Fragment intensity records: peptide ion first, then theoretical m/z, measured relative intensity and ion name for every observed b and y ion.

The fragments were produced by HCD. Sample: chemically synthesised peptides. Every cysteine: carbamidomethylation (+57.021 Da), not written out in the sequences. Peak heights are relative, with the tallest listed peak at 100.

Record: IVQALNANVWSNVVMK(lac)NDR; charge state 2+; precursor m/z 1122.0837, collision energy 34
{175.1190, 51} [y1]
{213.1598, 11} [b2]
{290.1459, 8} [y2]
{341.2183, 51} [b3]
{404.1888, 20} [y3]
{412.2554, 43} [b4]
{525.3395, 9} [b5]
{604.3049, 23} [y4]
{710.4196, 12} [b7]
{735.3454, 43} [y5]
{834.4138, 27} [y6]
{923.5309, 6} [b9]
{933.4822, 15} [y7]
{1047.5251, 19} [y8]
{1134.5571, 52} [y9]
{1320.6365, 100} [y10]
{1419.7050, 29} [y11]
{1533.7478, 41} [y12]
{1604.7849, 29} [y13]
{1718.8279, 38} [y14]
{1831.9120, 8} [y15]
{1902.9491, 6} [y16]

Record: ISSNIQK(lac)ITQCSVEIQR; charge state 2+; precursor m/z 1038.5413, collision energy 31
{175.1190, 73} [y1]
{201.1234, 47} [b2]
{288.1554, 4} [b3]
{303.1775, 75} [y2]
{402.1983, 100} [b4]
{416.2616, 72} [y3]
{515.2824, 75} [b5]
{529.2980, 6} [b9(2+)]
{545.3042, 92} [y4]
{560.7744, 1} [y9(2+)]
{593.3273, 2} [b10(2+)]
{643.3409, 54} [b6]
{644.3726, 33} [y5]
{731.4046, 76} [y6]
{843.4570, 87} [b7]
{956.5411, 36} [b8]
{981.9993, 3} [y16(2+)]
{1057.5887, 5} [b9]
{1120.5415, 1} [y9]
{1185.6473, 9} [b10]
{1433.7417, 1} [y11]

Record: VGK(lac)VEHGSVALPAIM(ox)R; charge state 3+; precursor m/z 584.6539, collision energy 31
{157.0972, 7} [b2]
{175.1190, 16} [y1]
{302.1678, 40} [y5(2+)]
{322.1544, 4} [y2]
{357.2133, 4} [b3]
{361.6952, 1} [b6(2+)]
{390.2060, 1} [b7(2+)]
{433.7220, 9} [b8(2+)]
{435.2384, 6} [y3]
{483.2562, 10} [b9(2+)]
{506.2755, 11} [y4]
{518.7747, 3} [b10(2+)]
{575.3168, 2} [b11(2+)]
{585.3243, 100} [b5]
{603.3283, 47} [y5]
{716.4124, 4} [y6]
{779.4046, 1} [b7]
{787.4495, 7} [y7]
{798.4323, 3} [y14(2+)]
{826.9431, 7} [y15(2+)]
{866.4366, 11} [b8]
{886.5179, 6} [y8]
{965.5051, 19} [b9]
{1030.5714, 2} [y10]
{1036.5422, 29} [b10]
{1149.6262, 3} [b11]

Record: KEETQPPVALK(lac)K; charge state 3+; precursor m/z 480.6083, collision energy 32
{147.1128, 15} [y1]
{230.6601, 1} [y3(2+)]
{244.6212, 1} [b4(2+)]
{258.1448, 7} [b2]
{308.6505, 10} [b5(2+)]
{347.2289, 34} [y2]
{357.1768, 13} [b6(2+)]
{364.2393, 25} [y6(2+)]
{387.1874, 9} [b3]
{405.7032, 1} [b7(2+)]
{412.7657, 100} [y7(2+)]
{455.2375, 1} [b8(2+)]
{460.3130, 24} [y3]
{488.2351, 17} [b4]
{531.3501, 71} [y4]
{616.2937, 78} [b5]
{630.4185, 24} [y5]
{656.3614, 7} [y11(2+)]
{713.3464, 8} [b6]
{727.4713, 71} [y6]
{824.5240, 31} [y7]
{909.4677, 1} [b8]
{980.5048, 1} [b9]

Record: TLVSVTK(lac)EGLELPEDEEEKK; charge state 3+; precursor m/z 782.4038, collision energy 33
{147.1128, 11} [y1]
{215.1390, 89} [b2]
{275.2078, 6} [y2]
{314.2074, 9} [b3]
{401.2395, 5} [b4]
{404.2504, 3} [y3]
{502.2326, 13} [y8(2+)]
{533.2930, 6} [y4]
{662.3356, 9} [y5]
{777.3625, 11} [y6]
{872.9280, 6} [y14(2+)]
{906.4051, 4} [y7]
{923.4518, 10} [y15(2+)]
{972.9860, 3} [y16(2+)]
{1003.4578, 100} [y8]
{1016.5021, 13} [y17(2+)]
{1066.0363, 10} [y18(2+)]
{1116.5419, 30} [y9]
{1245.5845, 22} [y10]
{1358.6686, 8} [y11]
{1415.6901, 33} [y12]
{1544.7327, 21} [y13]
{1744.8488, 3} [y14]
{1845.8964, 3} [y15]

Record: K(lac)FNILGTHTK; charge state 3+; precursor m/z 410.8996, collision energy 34
{147.1128, 7} [y1]
{243.6372, 2} [y4(2+)]
{248.1605, 11} [y2]
{348.1918, 57} [b2]
{385.2194, 18} [y3]
{462.2347, 100} [b3]
{486.2671, 4} [y4]
{543.2885, 48} [y5]
{575.3188, 19} [b4]
{656.3726, 16} [y6]

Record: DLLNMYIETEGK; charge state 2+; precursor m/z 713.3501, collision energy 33
{147.1128, 5} [y1]
{204.1343, 28} [y2]
{229.1183, 100} [b2]
{333.1768, 16} [y3]
{342.2024, 17} [b3]
{434.2245, 44} [y4]
{456.2453, 10} [b4]
{563.2672, 48} [y5]
{587.2858, 8} [b5]
{676.3512, 54} [y6]
{750.3491, 1} [b6]
{839.4146, 72} [y7]
{970.4550, 44} [y8]
{1084.4979, 69} [y9]
{1197.5820, 20} [y10]

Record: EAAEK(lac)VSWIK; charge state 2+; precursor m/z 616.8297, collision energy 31
{147.1128, 100} [y1]
{201.0870, 35} [b2]
{260.1969, 30} [y2]
{272.1241, 5} [b3]
{301.1450, 3} [b5(2+)]
{394.1953, 1} [b7(2+)]
{416.7500, 4} [y6(2+)]
{446.2762, 12} [y3]
{481.2713, 1} [y7(2+)]
{516.7899, 3} [y8(2+)]
{533.3082, 33} [y4]
{552.3084, 1} [y9(2+)]
{601.2828, 3} [b5]
{632.3766, 35} [y5]
{700.3512, 2} [b6]
{832.4927, 21} [y6]
{961.5353, 15} [y7]
{1032.5724, 16} [y8]
{1086.5466, 1} [b9]
{1103.6095, 2} [y9]

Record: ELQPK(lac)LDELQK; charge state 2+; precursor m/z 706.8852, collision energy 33
{147.1128, 99} [y1]
{243.1339, 100} [b2]
{371.1925, 14} [b3]
{388.2554, 37} [y3]
{468.2453, 15} [b4]
{517.2980, 24} [y4]
{1025.5150, 22} [b8]
{1138.5990, 24} [b9]

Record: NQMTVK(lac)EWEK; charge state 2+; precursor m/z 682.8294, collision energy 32
{147.1128, 32} [y1]
{243.1088, 100} [b2]
{276.1554, 16} [y2]
{374.1493, 39} [b3]
{396.2003, 1} [y5(2+)]
{445.7345, 1} [y6(2+)]
{462.2347, 38} [y3]
{475.1969, 3} [b4]
{561.7786, 1} [y8(2+)]
{574.2654, 10} [b5]
{591.2773, 18} [y4]
{791.3934, 42} [y5]
{890.4618, 27} [y6]
{991.5095, 53} [y7]
{1122.5499, 49} [y8]
{1250.6085, 1} [y9]

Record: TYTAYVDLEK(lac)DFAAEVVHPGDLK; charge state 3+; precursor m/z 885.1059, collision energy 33
{147.1128, 32} [y1]
{260.1969, 27} [y2]
{265.1183, 46} [b2]
{366.1660, 14} [b3]
{432.2453, 11} [y4]
{529.2980, 100} [y5]
{666.3569, 42} [y6]
{765.4254, 15} [y7]
{864.4938, 16} [y8]
{993.5364, 17} [y9]
{1064.5735, 35} [y10]
{1109.0574, 9} [y19(2+)]
{1135.6106, 38} [y11]
{1282.6790, 26} [y12]
{1397.7059, 32} [y13]
{1597.8220, 23} [y14]
{1726.8646, 9} [y15]

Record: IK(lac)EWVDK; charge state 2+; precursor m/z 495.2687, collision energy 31
{147.1128, 45} [y1]
{262.1397, 61} [y2]
{314.2074, 49} [b2]
{361.2082, 31} [y3]
{438.7267, 14} [y6(2+)]
{443.2500, 31} [b3]
{547.2875, 35} [y4]
{629.3293, 11} [b4]
{676.3301, 85} [y5]
{728.3978, 7} [b5]
{843.4247, 1} [b6]
{876.4462, 100} [y6]

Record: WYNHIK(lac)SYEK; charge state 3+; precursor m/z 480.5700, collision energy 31
{147.1128, 100} [y1]
{220.1130, 8} [y3(2+)]
{263.6290, 1} [y4(2+)]
{276.1554, 37} [y2]
{301.1295, 2} [b4(2+)]
{350.1499, 6} [b2]
{357.6715, 1} [b5(2+)]
{363.6871, 1} [y5(2+)]
{420.2291, 9} [y6(2+)]
{439.2187, 18} [y3]
{457.7296, 1} [b6(2+)]
{464.1928, 2} [b3]
{488.7585, 62} [y7(2+)]
{526.2507, 47} [y4]
{545.7800, 33} [y8(2+)]
{627.3117, 66} [y9(2+)]
{647.2986, 7} [b9(2+)]
{714.3358, 11} [b5]
{726.3668, 64} [y5]
{839.4509, 41} [y6]
{914.4519, 1} [b6]
{976.5098, 17} [y7]
{1001.4839, 1} [b7]
{1090.5527, 3} [y8]
{1164.5472, 1} [b8]

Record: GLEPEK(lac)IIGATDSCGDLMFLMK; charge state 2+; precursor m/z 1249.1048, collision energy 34
{147.1128, 49} [y1]
{171.1128, 51} [b2]
{278.1533, 81} [y2]
{391.2374, 39} [y3]
{538.3058, 99} [y4]
{669.3463, 70} [y5]
{726.3668, 57} [b6]
{782.4303, 100} [y6]
{839.4509, 30} [b7]
{1715.7793, 58} [b16]